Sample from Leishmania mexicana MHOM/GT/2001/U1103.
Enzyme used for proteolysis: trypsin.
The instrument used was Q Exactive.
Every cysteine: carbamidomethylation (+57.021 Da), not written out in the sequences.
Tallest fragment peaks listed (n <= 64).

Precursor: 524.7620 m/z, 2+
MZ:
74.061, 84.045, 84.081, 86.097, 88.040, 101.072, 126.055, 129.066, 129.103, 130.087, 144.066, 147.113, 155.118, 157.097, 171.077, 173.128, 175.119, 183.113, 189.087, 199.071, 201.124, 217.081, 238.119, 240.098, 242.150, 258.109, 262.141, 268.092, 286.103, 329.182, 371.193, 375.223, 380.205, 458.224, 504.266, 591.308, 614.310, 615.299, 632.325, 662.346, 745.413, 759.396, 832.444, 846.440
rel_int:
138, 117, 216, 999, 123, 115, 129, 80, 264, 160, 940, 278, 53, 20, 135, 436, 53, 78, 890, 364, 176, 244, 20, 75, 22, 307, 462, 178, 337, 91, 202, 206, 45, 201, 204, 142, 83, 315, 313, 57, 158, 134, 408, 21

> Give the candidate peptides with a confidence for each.
  DTSIQEIDK (prob. 0.99)

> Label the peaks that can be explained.
immonium T	74.061
immonium E-H2O	84.045
immonium K-NH3	84.081
immonium L/I	86.097
a(1)	88.040
immonium Q	101.072
y(1)-H2O	129.103
y(1)-NH3	130.087
y(1)	147.113
internal SI-CO	173.128
internal SI-H2O	183.113
a(2)	189.087
b(2)-H2O	199.071
internal SI	201.124
b(2)	217.081
internal QE-H2O	240.098
internal IQ	242.150
internal QE	258.109
y(2)	262.141
b(3)-H2O	286.103
internal SIQ	329.182
internal IQE	371.193
y(3)	375.223
internal SIQE	458.224
y(4)	504.266
y(5)-H2O	614.310
y(5)-NH3	615.299
y(5)	632.325
y(6)	745.413
y(7)	832.444

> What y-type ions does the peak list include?
y1, y2, y3, y4, y5, y6 and y7.